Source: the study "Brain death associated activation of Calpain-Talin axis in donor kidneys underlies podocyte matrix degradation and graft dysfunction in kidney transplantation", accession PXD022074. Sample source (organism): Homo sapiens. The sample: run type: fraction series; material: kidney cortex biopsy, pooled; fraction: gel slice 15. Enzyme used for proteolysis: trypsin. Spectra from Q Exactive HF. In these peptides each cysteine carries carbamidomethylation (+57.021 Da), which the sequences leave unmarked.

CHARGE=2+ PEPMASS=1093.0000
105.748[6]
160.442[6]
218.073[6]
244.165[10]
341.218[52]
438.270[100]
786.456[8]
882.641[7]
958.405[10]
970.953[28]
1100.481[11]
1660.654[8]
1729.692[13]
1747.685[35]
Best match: (ac)-SDEREVAEAATGEDASSPPPK
Confidence in the match: 0.90
Modified residues: acetylation on the N-terminus | Formula: C89H141N25O39 | Precursor mass error: +1.6 ppm | Share of listed intensity explained: 75% | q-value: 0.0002 | Source protein: Synaptic vesicle membrane protein VAT-1 homolog (VAT1, Q99536) | Protein positions: 2-22 | Protein's organism: Homo sapiens | Precursor neutral mass: 2183.985 Da
Peak annotations:
ion	m/z
y2+	244.165
y3+	341.218
y4+	438.270
y19++	970.953
b8+	958.405
b10+	1100.481
b17-H2O+	1729.692